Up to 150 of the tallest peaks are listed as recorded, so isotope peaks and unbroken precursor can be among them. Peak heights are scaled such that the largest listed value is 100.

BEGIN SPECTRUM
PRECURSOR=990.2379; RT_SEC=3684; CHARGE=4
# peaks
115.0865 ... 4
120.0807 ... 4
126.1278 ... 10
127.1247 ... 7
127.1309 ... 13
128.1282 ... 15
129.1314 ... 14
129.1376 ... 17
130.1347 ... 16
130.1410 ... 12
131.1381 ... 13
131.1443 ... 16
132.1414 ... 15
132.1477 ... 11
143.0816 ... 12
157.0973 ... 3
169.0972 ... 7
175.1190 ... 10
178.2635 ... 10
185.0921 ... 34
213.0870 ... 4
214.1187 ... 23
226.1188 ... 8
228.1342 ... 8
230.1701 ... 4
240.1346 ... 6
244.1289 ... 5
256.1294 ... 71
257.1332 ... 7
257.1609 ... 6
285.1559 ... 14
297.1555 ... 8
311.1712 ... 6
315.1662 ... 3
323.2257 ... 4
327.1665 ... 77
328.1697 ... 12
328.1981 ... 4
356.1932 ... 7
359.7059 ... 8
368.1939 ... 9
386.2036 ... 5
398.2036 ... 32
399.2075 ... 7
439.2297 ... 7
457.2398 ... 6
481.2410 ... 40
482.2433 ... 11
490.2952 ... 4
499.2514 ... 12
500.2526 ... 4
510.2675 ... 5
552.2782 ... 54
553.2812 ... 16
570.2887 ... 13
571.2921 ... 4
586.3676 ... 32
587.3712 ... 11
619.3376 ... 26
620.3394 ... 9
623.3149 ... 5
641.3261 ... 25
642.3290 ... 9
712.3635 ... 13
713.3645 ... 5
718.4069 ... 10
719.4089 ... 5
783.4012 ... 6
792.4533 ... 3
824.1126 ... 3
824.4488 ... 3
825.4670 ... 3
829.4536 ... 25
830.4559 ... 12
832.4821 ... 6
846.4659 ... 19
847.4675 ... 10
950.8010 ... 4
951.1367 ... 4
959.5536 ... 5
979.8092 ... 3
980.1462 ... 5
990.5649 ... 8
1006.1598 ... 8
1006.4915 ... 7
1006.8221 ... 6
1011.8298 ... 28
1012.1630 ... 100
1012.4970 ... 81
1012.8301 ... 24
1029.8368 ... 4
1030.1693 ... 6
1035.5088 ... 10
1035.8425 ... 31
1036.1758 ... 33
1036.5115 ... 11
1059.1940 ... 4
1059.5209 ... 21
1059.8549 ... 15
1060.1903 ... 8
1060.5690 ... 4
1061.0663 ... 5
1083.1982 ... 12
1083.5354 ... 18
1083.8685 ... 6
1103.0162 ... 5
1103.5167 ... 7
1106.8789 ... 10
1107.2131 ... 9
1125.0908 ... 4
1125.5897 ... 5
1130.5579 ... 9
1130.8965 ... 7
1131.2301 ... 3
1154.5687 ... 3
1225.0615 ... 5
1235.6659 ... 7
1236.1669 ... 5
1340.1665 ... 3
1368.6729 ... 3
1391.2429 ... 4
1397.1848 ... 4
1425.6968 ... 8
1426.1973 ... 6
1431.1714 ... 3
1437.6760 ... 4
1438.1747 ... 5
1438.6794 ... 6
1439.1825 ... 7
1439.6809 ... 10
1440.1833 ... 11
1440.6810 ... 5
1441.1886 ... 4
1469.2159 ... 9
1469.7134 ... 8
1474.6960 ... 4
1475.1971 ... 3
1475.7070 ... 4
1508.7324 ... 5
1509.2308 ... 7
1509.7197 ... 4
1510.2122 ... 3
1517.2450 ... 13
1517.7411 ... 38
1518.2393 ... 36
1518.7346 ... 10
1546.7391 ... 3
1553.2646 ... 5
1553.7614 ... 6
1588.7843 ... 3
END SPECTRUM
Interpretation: (ac)-AAAAATAAAAAAPSGGGGGGEEERLEEK(tmtpro)SEDQDLQGLR [fairly confident]
Molecular formula: C156[13C]7H266N48[15N]2O64; Matched intensity: 59%; Bond coverage: 16 of 37; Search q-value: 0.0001; Observed mass: 3956.922 Da
Peak labels: 327.1665 -> b4+; 256.1294 -> b3+; 552.2782 -> b7-H2O+; 481.2410 -> b6-H2O+; 1517.7411 -> y26++ isotope; 1518.2393 -> y26++ 2nd isotope; 185.0921 -> b2+; 1036.1758 -> y27+++ 2nd isotope; 586.3676 -> y5+; 398.2036 -> b5+; 1035.8425 -> y27+++ isotope; 1011.8298 -> y26+++; 641.3261 -> b8+; 829.4536 -> y7+; 214.1187 -> internal AAA; 129.1376 -> tag reporter; 131.1443 -> tag reporter; 130.1347 -> tag reporter; 553.2812 -> b7-H2O+ isotope; 132.1414 -> tag reporter; 128.1282 -> tag reporter; 285.1559 -> internal AAAA; 129.1314 -> tag reporter; 127.1309 -> tag reporter; 570.2887 -> b7+; 712.3635 -> b9+; 1517.2450 -> y26++; 131.1381 -> tag reporter; 499.2514 -> b6+; 328.1697 -> b4+ isotope; 830.4559 -> y7+ isotope; 130.1410 -> tag reporter; 143.0816 -> internal AA; 132.1477 -> tag reporter; 1036.5115 -> y27+++ 3rd isotope; 482.2433 -> b6-H2O+ isotope; 587.3712 -> y5+ isotope; 126.1278 -> tag reporter; 1035.5088 -> y27+++; 175.1190 -> y1+; 1518.7346 -> y26++ 3rd isotope; 642.3290 -> b8+ isotope; 226.1188 -> internal AAT-H2O; 228.1342 -> a3+; 127.1247 -> tag reporter; 257.1332 -> b3+ isotope; 169.0972 -> internal AP; 1509.2308 -> y26-NH3++ isotope; 399.2075 -> b5+ isotope; 311.1712 -> internal AAAP; 783.4012 -> b10+; 240.1346 -> internal AAP; 713.3645 -> b9+ isotope; 1125.5897 -> y16++ isotope; 1061.0663 -> y15++ isotope; 623.3149 -> b8-H2O+; 1508.7324 -> y26-NH3++; 244.1289 -> internal AAT; 1059.1940 -> y28+++; 328.1981 -> y3-NH3+; 1509.7197 -> y26-NH3++ 2nd isotope; 500.2526 -> b6+ isotope; 1060.5690 -> y15++; 1125.0908 -> y16++; 571.2921 -> b7+ isotope; 115.0865 -> internal AA-CO; 315.1662 -> internal AAAT; 157.0973 -> a2+; 1510.2122 -> y26-NH3++ 3rd isotope

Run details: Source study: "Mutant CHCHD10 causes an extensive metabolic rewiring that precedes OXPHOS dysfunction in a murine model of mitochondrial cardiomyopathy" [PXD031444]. The sample material stems from Mus musculus. The peptides result from digestion with trypsin. MS instrument: Orbitrap Fusion Lumos | fragmentation: HCD.